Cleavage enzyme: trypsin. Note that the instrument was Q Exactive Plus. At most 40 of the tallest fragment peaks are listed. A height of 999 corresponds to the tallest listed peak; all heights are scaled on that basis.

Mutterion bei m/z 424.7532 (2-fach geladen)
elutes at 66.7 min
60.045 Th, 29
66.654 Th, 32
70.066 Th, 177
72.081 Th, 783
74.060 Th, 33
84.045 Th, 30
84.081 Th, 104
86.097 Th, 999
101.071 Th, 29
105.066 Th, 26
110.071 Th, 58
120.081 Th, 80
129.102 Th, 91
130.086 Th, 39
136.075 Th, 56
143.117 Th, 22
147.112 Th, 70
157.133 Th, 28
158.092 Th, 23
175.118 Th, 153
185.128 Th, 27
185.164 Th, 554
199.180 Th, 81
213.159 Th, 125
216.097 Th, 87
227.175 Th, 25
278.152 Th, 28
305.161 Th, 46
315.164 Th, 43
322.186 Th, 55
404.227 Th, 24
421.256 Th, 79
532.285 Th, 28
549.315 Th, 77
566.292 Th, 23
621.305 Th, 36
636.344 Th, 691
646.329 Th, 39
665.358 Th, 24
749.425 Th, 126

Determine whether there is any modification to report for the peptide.
Nope.

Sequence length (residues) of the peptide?
The peptide has 7 residues.

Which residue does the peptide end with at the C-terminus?
The residue is arginine (R).

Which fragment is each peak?
86.097,immonium L/I
72.081,immonium V
636.344,y5
185.164,a2
175.118,y1
749.425,y6
213.159,b2
216.097,internal SQ
120.081,immonium F
421.256,y3
549.315,y4
322.186,y2
305.161,y2-NH3
315.164,internal SQV
84.045,immonium Q-NH3
101.071,immonium Q
60.045,immonium S
532.285,y4-NH3
404.227,y3-NH3
158.092,y1-NH3

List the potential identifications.
VLSQVFR
Certainty: 0.99
Lower-ranked matches: none

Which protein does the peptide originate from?
ATPase family gene 2 protein homolog B (Afg2b, A0A7N9VSG0), residues 540 to 546.